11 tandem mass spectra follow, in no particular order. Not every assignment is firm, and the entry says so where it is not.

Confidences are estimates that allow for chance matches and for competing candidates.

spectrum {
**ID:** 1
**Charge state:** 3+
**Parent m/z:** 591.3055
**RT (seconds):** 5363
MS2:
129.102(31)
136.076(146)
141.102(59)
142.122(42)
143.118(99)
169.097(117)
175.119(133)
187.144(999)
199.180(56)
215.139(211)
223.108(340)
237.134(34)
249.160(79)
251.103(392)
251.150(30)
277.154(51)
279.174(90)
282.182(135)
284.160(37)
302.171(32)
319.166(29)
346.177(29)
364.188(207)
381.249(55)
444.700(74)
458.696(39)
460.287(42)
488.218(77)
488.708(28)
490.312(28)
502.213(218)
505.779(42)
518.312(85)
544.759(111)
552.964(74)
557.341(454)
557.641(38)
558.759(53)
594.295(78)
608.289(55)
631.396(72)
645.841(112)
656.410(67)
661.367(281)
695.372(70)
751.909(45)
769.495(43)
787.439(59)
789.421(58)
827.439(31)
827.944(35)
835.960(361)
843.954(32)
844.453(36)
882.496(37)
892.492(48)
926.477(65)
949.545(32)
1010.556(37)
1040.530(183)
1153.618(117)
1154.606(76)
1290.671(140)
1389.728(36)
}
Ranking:
#1 DYLHLPPEIVPATLR, carrying a calcium ion in place of two protons (+37.947 Da) at an undetermined site: 40%
Marked peaks: 136.076 (immonium Y), 175.119 (y1), 251.103 (a2), 279.174 (y5²⁺), 364.188 (a3), 381.249 (int. IVPA), 460.287 (y4), 502.213 (b8²⁺), 552.964 (y14³⁺), 557.341 (y5), 558.759 (b9²⁺), 608.289 (b10²⁺), 656.410 (y6), 769.495 (y7)

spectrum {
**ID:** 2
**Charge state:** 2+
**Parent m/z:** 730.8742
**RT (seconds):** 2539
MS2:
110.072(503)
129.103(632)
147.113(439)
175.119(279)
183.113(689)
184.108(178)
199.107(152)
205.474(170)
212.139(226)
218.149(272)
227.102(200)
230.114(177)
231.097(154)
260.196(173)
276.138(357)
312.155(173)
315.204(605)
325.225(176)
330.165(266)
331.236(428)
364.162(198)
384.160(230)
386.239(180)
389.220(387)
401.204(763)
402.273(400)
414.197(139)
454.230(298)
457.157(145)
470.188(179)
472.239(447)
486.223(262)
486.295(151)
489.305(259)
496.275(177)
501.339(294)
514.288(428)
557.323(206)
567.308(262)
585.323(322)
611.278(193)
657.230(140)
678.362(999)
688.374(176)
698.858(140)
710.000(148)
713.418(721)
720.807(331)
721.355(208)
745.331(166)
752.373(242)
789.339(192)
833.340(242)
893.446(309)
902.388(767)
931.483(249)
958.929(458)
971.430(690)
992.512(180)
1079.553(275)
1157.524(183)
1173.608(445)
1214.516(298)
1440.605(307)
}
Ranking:
#1 GSVHSVSFSPDGRK via the M+1 peak: 65%
Marked peaks: 110.072 (immonium H), 129.103 (y1-H2O), 147.113 (y1), 401.204 (b8²⁺), 721.355 (p-H2O²⁺), 893.446 (y8), 992.512 (y9), 1079.553 (y10), 1157.524 (b12)

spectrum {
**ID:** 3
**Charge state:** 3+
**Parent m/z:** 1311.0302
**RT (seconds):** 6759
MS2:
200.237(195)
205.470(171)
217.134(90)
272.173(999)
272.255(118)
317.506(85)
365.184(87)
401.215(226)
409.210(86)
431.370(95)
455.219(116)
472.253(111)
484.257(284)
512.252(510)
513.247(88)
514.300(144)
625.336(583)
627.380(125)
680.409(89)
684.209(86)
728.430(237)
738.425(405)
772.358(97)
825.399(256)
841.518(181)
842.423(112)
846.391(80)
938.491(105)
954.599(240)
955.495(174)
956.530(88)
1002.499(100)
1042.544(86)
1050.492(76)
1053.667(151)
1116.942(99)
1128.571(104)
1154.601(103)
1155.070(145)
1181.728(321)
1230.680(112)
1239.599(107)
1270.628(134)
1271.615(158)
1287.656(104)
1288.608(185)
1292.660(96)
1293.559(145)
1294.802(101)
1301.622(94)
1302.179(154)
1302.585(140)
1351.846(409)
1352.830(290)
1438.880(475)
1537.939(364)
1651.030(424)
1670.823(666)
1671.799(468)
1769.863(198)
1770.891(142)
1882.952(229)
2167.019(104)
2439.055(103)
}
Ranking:
#1 QETIEQLLSNMFEGEQSQSVIVSGIQVLLTLLEPR via the M+2 peak: 55%
#2 QETIEQLLSN(deam)MFEGEQSQSVIVSGIQVLLTLLEPR via the M+1 peak: 40%
The extra dalton could be deamidation or an isotope peak.
Marked peaks (first sequence): 272.173 (y2), 401.215 (y3), 455.219 (b4-NH3), 514.300 (y4), 627.380 (y5), 728.430 (y6), 825.399 (b7-NH3), 841.518 (y7), 842.423 (b7), 938.491 (b8-NH3), 954.599 (y8), 1042.544 (b9), 1053.667 (y9), 1181.728 (y10), 1294.802 (y11), 1351.846 (y12), 1438.880 (y13), 1537.939 (y14), 1651.030 (y15)

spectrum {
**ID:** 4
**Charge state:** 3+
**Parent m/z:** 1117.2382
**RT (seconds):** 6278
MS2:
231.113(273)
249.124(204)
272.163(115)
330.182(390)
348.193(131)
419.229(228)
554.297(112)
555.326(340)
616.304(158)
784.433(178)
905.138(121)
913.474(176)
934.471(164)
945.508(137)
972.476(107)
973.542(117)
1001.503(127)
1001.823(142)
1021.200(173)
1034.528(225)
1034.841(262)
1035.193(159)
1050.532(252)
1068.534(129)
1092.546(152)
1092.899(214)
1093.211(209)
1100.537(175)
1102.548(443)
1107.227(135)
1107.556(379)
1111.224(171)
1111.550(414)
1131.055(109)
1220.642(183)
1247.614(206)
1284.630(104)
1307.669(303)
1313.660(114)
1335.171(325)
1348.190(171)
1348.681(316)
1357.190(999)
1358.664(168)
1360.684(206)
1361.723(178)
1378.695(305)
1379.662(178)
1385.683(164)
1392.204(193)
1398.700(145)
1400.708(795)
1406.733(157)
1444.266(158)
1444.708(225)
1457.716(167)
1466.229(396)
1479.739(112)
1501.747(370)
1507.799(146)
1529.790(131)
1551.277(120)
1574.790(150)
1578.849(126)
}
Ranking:
#1 FTVAMSPELIQQFLQATVSGLHETQPPSVR, carrying a potassium ion in place of a proton (+37.956 Da) at an undetermined site: 40%
Marked peaks: 231.113 (b2-H2O), 249.124 (b2), 272.163 (int. TVA), 330.182 (b3-H2O), 348.193 (b3), 419.229 (b4), 555.326 (y5), 784.433 (y7), 913.474 (y8), 1001.503 (y27³⁺), 1034.528 (y28³⁺), 1050.532 (y9), 1111.224 (p-H2O³⁺), 1111.550 (p-NH3³⁺), 1220.642 (y11), 1307.669 (y12), 1348.190 (y24-H2O²⁺), 1348.681 (y24-NH3²⁺), 1357.190 (y24²⁺), 1392.204 (y25-NH3²⁺), 1400.708 (y25²⁺), 1406.733 (y13), 1457.716 (y26-NH3²⁺), 1466.229 (y26²⁺), 1501.747 (y27²⁺), 1507.799 (y14), 1551.277 (y28²⁺)

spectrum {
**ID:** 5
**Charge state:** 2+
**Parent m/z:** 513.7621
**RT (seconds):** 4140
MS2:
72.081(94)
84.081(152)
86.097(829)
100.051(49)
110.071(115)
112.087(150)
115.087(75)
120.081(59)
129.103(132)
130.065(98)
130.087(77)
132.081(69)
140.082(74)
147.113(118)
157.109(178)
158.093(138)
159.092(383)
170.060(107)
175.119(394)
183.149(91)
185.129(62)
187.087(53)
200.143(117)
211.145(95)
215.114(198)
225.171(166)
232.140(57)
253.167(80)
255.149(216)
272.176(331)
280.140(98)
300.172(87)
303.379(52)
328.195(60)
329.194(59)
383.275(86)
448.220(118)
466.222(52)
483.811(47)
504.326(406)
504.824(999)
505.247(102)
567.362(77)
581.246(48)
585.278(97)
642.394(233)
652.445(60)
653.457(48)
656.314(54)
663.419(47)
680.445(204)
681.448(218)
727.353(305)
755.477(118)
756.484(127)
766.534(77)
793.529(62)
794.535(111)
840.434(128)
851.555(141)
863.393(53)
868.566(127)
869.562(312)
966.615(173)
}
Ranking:
#1 WLAAHWDK: 95%
Intensity explained: 33%
Marked peaks: 84.081 (immonium K-NH3), 86.097 (immonium L/I), 110.071 (immonium H), 129.103 (y1-H2O), 130.087 (y1-NH3), 147.113 (y1), 159.092 (immonium W), 272.176 (a2), 280.140 (int. AAH), 300.172 (b2), 448.220 (y3), 466.222 (int. AAHW), 505.247 (p-NH3²⁺), 585.278 (y4), 656.314 (y5), 727.353 (y6), 840.434 (y7)

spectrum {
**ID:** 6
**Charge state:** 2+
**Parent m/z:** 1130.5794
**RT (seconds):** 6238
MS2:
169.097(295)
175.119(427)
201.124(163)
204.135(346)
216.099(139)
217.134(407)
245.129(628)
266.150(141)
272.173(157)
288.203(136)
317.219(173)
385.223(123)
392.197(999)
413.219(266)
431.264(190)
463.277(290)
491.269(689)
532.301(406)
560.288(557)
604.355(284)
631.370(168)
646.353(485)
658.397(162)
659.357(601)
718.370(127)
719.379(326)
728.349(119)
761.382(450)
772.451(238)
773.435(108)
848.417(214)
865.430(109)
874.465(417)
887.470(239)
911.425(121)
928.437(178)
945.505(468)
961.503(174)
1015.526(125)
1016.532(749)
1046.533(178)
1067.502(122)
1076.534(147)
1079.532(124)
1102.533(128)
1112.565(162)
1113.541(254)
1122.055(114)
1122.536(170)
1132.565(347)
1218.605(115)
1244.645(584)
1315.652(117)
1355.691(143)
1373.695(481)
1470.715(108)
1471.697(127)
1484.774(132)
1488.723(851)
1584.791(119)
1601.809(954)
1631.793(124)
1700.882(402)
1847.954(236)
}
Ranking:
#1 PAPFFVLDEIDAALDNTNIGK: 99%
Intensity explained: 73%
Marked peaks: 169.097 (b2), 204.135 (y2), 216.099 (int. NT), 217.134 (int. PF-CO), 245.129 (int. PF), 266.150 (b3), 317.219 (y3), 385.223 (a4), 392.197 (int. PFF), 413.219 (b4), 431.264 (y4), 491.269 (int. PFFV), 560.288 (b5), 604.355 (int. PFFVL), 646.353 (y6), 659.357 (b6), 719.379 (int. PFFVLD), 761.382 (y7), 772.451 (b7), 874.465 (y8), 887.470 (b8), 945.505 (y9), 1016.532 (y10), 1046.533 (y19²⁺), 1122.055 (p-NH3²⁺), 1244.645 (y12), 1315.652 (b12), 1355.691 (y13-H2O), 1373.695 (y13), 1470.715 (y14-H2O), 1471.697 (y14-NH3), 1488.723 (y14), 1584.791 (y15-NH3), 1601.809 (y15), 1700.882 (y16), 1847.954 (y17)

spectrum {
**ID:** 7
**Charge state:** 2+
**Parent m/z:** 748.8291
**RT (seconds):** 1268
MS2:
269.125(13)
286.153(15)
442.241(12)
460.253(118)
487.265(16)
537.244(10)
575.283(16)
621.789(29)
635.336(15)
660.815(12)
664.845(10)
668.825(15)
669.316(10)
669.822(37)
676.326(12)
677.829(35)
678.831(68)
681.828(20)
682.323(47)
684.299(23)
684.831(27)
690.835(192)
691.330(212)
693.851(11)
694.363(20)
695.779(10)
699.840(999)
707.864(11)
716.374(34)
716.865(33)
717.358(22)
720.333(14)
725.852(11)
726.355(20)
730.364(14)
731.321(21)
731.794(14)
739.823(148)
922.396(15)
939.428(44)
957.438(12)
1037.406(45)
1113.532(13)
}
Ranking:
#1 ERPS(ph)SREDTPSR: 35%
#2 ERPSS(ph)REDTPSR: 30%
The doubt is over which residue is modified.
Marked peaks (first sequence): 269.125 (b2-NH3), 286.153 (b2), 442.241 (y4-H2O), 460.253 (y4), 575.283 (y5), 684.299 (y11²⁺), 699.840 (p-H3PO4²⁺), 739.823 (p-H2O²⁺), 922.396 (b7), 939.428 (b8-H3PO4), 1037.406 (b8), 1113.532 (y10-H3PO4)

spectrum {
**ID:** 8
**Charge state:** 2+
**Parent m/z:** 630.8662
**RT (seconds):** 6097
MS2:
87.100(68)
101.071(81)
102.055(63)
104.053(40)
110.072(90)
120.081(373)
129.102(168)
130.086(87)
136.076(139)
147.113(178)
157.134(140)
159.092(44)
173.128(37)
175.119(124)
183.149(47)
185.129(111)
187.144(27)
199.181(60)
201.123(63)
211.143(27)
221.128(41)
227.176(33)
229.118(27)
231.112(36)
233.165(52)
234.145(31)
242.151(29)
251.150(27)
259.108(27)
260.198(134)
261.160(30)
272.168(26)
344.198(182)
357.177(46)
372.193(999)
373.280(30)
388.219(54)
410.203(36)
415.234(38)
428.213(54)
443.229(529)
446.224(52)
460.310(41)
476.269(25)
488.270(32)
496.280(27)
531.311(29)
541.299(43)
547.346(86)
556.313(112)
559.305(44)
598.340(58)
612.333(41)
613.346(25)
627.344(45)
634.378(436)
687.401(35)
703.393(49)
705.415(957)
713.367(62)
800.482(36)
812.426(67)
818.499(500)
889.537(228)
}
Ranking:
#1 (pyro)-EFLALASSSLLK: 75%
Marked peaks: 102.055 (immonium E), 120.081 (immonium F), 129.102 (y1-H2O), 130.086 (y1-NH3), 147.113 (y1), 157.134 (int. LA-CO), 173.128 (int. SL-CO), 185.129 (int. LA), 199.181 (int. LL-CO), 201.123 (int. SL), 227.176 (int. LL), 231.112 (a2), 233.165 (int. FL-CO), 259.108 (b2), 260.198 (y2), 261.160 (int. FL), 344.198 (a3), 372.193 (b3), 373.280 (y3), 415.234 (a4), 443.229 (b4), 460.310 (y4), 547.346 (y5), 556.313 (b5), 627.344 (b6), 634.378 (y6), 687.401 (y7-H2O), 705.415 (y7), 800.482 (y8-H2O), 818.499 (y8), 889.537 (y9)

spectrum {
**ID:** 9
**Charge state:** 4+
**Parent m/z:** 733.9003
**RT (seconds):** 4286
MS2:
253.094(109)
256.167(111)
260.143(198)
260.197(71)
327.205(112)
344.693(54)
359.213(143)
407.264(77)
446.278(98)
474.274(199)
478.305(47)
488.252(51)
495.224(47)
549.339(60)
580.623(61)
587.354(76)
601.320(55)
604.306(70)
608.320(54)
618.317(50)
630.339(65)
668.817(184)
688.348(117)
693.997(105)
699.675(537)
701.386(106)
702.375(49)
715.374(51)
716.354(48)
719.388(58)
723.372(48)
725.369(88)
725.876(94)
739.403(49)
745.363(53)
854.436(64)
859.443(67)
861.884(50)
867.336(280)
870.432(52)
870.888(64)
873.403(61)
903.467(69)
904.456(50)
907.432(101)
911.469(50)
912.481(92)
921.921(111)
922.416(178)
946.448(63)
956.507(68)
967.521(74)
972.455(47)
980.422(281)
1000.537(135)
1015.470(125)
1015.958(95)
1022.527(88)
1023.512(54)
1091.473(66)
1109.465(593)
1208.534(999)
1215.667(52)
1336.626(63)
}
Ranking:
#1 KPLPDHVSIVEPKDEILPTTPISEQK with a sodium ion in place of a proton (+21.982 Da) (unlocalised): 35%
Marked peaks: 344.693 (b6²⁺), 701.386 (y6), 859.443 (y15²⁺), 903.467 (y8), 1000.537 (y9), 1215.667 (b11)

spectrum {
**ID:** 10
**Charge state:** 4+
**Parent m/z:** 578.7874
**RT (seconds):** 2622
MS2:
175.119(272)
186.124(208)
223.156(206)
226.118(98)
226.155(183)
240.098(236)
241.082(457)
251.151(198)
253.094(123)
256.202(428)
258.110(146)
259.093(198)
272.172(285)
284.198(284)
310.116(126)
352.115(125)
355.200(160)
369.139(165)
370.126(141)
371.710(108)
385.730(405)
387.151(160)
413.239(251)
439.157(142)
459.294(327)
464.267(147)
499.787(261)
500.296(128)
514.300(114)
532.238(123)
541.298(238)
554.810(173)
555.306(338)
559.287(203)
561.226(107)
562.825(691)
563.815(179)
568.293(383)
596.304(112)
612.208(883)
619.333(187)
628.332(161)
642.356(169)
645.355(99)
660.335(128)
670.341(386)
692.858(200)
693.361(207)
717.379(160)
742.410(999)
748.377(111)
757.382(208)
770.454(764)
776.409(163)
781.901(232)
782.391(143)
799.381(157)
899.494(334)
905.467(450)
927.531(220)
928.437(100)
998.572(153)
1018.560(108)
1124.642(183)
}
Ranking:
#1 (cam)-ILEQEEEEEQAGKPGEPSKK: 70%
Marked peaks: 256.202 (a2), 284.198 (b2), 369.139 (int. EQE-H2O), 371.710 (y7²⁺), 387.151 (int. EQE), 413.239 (b3), 459.294 (y4), 464.267 (y9²⁺), 499.787 (y10²⁺), 541.298 (b4), 554.810 (y11-H2O²⁺), 555.306 (y11-NH3²⁺), 563.815 (y11²⁺), 596.304 (int. PGEPSK), 619.333 (y12-H2O²⁺), 628.332 (y12²⁺), 645.355 (y6), 670.341 (b5), 692.858 (y13²⁺), 693.361 (y13²⁺ 13C), 742.410 (y7), 748.377 (y14-H2O²⁺), 757.382 (y14²⁺), 799.381 (b6), 927.531 (y9), 928.437 (b7), 998.572 (y10)

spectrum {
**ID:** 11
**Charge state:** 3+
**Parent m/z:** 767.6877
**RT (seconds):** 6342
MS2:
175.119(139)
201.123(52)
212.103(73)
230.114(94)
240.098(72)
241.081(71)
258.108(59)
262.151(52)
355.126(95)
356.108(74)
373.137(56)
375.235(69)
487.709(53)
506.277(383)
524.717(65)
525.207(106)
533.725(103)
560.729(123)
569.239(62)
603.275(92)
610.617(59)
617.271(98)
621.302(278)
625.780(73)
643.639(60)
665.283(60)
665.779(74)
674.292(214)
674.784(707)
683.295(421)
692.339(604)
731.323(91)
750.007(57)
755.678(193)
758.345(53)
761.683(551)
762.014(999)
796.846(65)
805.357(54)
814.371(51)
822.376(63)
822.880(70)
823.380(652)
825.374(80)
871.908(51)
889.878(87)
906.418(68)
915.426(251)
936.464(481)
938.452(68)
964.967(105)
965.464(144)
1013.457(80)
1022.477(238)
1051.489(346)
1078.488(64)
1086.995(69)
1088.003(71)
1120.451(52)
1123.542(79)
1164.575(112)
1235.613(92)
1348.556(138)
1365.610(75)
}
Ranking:
#1 QEDVSVQLEALDIMADMLSR + a calcium ion in place of two protons (+37.947 Da) (site open): 90%
Marked peaks: 175.119 (y1), 201.123 (int. LS), 230.114 (a2), 240.098 (b2-H2O), 241.081 (b2-NH3), 258.108 (b2), 262.151 (y2), 355.126 (b3-H2O), 356.108 (b3-NH3), 373.137 (b3), 375.235 (y3), 506.277 (y4), 621.302 (y5), 643.639 (y17³⁺), 692.339 (y6), 758.345 (y13²⁺), 761.683 (p-H2O³⁺), 762.014 (p-NH3³⁺), 822.376 (y14²⁺), 822.880 (y14²⁺ 13C), 823.380 (y7), 871.908 (y15²⁺), 906.418 (y16-H2O²⁺), 915.426 (y16²⁺), 936.464 (y8), 964.967 (y17²⁺), 965.464 (y17²⁺ 13C), 1022.477 (y18²⁺), 1051.489 (y9), 1078.488 (y19-NH3²⁺), 1086.995 (y19²⁺), 1120.451 (b10-NH3), 1164.575 (y10), 1235.613 (y11), 1348.556 (b12-NH3)

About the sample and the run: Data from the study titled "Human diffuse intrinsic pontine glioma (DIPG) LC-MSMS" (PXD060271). Organism(s): Homo sapiens. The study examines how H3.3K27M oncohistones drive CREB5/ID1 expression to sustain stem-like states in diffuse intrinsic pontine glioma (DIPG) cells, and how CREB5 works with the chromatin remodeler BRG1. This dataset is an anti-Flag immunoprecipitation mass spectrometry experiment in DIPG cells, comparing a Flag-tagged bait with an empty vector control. Proteins were proteolysed with trypsin. These are HCD spectra acquired on Q Exactive HF.